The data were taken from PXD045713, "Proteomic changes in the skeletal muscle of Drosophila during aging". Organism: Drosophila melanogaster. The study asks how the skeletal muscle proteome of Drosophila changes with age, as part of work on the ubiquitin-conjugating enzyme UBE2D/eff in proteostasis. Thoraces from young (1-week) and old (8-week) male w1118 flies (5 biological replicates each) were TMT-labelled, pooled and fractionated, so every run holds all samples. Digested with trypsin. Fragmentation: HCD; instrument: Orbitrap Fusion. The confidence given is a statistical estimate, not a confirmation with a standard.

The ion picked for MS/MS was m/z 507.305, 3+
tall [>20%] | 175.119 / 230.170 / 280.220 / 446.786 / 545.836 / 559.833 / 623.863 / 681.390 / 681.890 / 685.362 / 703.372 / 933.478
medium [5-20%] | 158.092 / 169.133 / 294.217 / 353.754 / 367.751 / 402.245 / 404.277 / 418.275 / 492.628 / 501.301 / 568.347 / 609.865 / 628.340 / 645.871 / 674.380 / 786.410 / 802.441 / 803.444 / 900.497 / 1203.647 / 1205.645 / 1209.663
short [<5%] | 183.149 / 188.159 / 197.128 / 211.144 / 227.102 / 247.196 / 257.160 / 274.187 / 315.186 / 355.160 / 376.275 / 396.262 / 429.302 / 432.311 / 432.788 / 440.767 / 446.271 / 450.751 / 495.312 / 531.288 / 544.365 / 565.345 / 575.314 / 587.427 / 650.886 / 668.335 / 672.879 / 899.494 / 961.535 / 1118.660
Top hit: [TMT6plex]-K[TMT6plex]FTGPEQVR
P(correct): 99%
PTMs: a TMT 6/10/11-plex tag on the N-terminus and a TMT 6/10/11-plex tag on K1
Formula: C63[13C]8H116N16[15N]2O18
Calculated monoisotopic mass: 1518.8924 Da
Intensity explained: 46%
Bonds covered: 8 of 8
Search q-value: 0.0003
Taxon: Drosophila melanogaster
Order not shown by the fragments: none
Explained peaks: y1-NH3 (158.092) | y1 (175.119) | internal PE (227.102) | intact tag (230.170) | y2-NH3 (257.160) | y2 (274.187) | b1++ (294.217) | internal PEQ (355.160) | b2++ (367.751) | y3 (402.245) | b3++ (418.275) | b4++ (446.786) | b5++ (495.312) | parent-H2O+++ (501.301) | y4 (531.288) | b6++ (559.833) | b1 (587.427) | b7++ (623.863) | y5 (628.340) | y6-NH3 (668.335) | y6 (685.362) | y7 (786.410) | y8 (933.478) | b6 (1118.660)